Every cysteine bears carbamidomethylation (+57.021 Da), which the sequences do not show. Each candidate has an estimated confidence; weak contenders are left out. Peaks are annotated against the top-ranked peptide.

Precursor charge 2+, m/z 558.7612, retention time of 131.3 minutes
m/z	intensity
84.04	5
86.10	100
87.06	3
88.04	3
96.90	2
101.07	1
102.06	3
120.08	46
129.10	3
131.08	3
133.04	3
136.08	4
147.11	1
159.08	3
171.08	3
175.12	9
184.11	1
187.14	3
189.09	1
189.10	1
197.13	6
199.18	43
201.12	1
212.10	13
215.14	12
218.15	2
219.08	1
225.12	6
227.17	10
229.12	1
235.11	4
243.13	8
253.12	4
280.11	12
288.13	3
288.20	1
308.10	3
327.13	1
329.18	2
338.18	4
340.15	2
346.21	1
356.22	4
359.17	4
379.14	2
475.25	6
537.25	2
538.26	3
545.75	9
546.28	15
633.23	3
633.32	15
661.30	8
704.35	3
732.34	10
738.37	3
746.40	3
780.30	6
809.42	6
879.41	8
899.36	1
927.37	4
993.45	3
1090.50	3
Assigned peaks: 175.12 (y1+); 538.26 (y4+); 738.37 (y6+); 809.42 (y7+); 308.10 (b2+); 379.14 (b3+); 133.04 (a1+); 280.11 (a2+); 131.08 (int AS-CO); 159.08 (int AS); 201.12 (int SI); 86.10 (L/I immonium); 88.04 (D immonium); 120.08 (F immonium)
ID: CFASIFTDR
Estimated confidence: leaning, 65%
Other contenders: CFASLFTDR (doubtful, 15%)
Leucine and isoleucine cannot be told apart here.

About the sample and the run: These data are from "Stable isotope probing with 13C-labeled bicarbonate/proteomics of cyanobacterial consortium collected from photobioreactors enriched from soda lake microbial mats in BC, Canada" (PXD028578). The sample: organism: cyanobacterial consortium (Candidatus Phormidium alkaliphilum with heterotrophic bacteria); material: cell pellet; treatment: 13C-bicarbonate (2% 13C); setting: stirred photobioreactor, 16:8 h light:dark. Digested with trypsin. Spectra were acquired by HCD fragmentation; the instrument was Q Exactive.